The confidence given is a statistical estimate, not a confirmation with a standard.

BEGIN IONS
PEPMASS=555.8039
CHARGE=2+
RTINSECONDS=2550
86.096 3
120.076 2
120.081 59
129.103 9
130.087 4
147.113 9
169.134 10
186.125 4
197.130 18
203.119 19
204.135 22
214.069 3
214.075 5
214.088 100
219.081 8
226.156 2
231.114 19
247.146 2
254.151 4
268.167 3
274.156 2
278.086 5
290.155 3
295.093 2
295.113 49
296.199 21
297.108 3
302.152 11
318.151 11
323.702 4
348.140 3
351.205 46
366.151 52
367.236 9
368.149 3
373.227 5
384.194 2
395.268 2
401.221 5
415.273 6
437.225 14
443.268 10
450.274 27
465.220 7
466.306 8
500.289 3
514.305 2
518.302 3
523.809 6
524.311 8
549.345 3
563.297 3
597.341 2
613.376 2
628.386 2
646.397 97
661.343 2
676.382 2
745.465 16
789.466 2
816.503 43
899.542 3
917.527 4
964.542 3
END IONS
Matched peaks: y1 +K at 147.113; y2 +G at 204.135; y3 +F at 351.205; y4 +V at 450.274; y5 +V at 549.345; y6 +P at 646.397; y6(2+) at 323.702; y7 +V at 745.465; y8 +A at 816.503; b2 +FM[+15.9949] at 295.113; b3 +A at 366.151; b4 +V at 465.220; b6 +PV at 661.343; y1-H2O at 129.103; y1-NH3 at 130.087; y2-H2O at 186.125; y9-CH4SO at 899.542; b2-CH4SO at 231.114; b3-CH4SO at 302.152; b3-H2O at 348.140; b4-CH4SO at 401.221; b6-CH4SO at 597.341; a4 at 437.225; prec-CH4SO(2+) at 523.809; internal VP-CO at 169.134; internal VP at 197.130; internal M[+15.9949]A at 219.081; internal VF at 247.146; internal AVP at 268.167; internal VPV at 296.199; internal M[+15.9949]AV at 318.151; internal AVPV at 367.236; internal VPVV at 395.268; internal PVVF at 443.268; internal PVVFG at 500.289; imm F at 120.081; prec-CH4SO(2+)+i at 524.311
Candidates:
#1 FM[+15.9949]AVPVVFGK | 0.99
Formula: C54H83N11O12S
Precursor mass error: -1.0 ppm
Share of listed intensity explained: 75%
Precursor neutral mass: 1109.593 Da
Stretches of unproven order: F1-M2

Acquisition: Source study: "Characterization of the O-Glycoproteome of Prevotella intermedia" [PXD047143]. Species: Prevotella intermedia ATCC 25611 = DSM 20706. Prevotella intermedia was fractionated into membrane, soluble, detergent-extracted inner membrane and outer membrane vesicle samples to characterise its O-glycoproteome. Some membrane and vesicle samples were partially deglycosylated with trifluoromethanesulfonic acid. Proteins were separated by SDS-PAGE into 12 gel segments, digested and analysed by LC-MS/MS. Sample conditions: strain: ATCC 25611. Digestion of the proteins employed trypsin. For these measurements the instrument was Orbitrap Fusion Lumos.